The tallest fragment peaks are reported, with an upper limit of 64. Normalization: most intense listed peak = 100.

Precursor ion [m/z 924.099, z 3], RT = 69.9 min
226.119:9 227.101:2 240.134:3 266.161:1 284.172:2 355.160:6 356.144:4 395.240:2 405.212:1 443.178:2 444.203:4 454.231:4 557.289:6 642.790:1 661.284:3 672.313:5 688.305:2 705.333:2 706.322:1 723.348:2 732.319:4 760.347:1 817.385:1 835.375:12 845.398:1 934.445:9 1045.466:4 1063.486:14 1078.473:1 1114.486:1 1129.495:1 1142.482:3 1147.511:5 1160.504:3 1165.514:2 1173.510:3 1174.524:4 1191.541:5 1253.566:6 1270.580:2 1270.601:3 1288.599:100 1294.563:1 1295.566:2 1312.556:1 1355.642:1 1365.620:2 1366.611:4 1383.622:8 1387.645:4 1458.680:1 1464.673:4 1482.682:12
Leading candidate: EKFGFNPEESFAVPQEVYDLC[Carbamidomethyl]HK
Confidence: almost certain
Alternative assignments: none in contention
Modifications: carbamidomethylation on C21; Elemental formula: C126H180N30O39S; Calculated monoisotopic mass: 2769.2745 Da; Explained intensity: 86%; Bond coverage: 14 of 22; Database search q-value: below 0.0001; Source protein: Transketolase (SMACR_04018, A0A8S8ZPE7); Measured neutral mass: 2769.275 Da; Order taken from the database: E1-F3, G4-N6, P7-E9, F11-A12, H22-K23
Peak labels: int PQ at 226.12 | int PE at 227.10 | b2-H2O at 240.13 | y2-H2O at 266.16 | y2 at 284.17 | int PQE at 355.16 | int PEE at 356.14 | b3 at 405.21 | int PEES at 443.18 | y3 at 444.20 | int VPQE at 454.23 | y4 at 557.29 | int PEESFA at 661.28 | y5 at 672.31 | b6-H2O at 705.33 | b6-NH3 at 706.32 | b6 at 723.35 | int PQEVYD at 732.32 | y6 at 835.38 | b15-H2O++ at 845.40 | y7 at 934.45 | y8-H2O at 1045.47 | y8 at 1063.49 | b9 at 1078.47 | b10-H2O at 1147.51 | b10 at 1165.51 | y9-NH3 at 1174.52 | y9 at 1191.54 | y10-H2O at 1270.58 | y10 at 1288.60 | b11-H2O at 1294.56 | b11-NH3 at 1295.57 | b12-H2O at 1365.62 | b12 at 1383.62 | b13-H2O at 1464.67 | b13 at 1482.68

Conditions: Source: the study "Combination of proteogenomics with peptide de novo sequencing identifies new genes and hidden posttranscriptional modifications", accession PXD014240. The sample originates from Sordaria macrospora. Recorded for this sample: strain: R19027 (wild type); genotype: wild type; genome: PRJNA391581; material: mycelium; time: 7 days; medium: BMM liquid medium; method: trypsin digestion, pH 8. Protease for the digest: trypsin.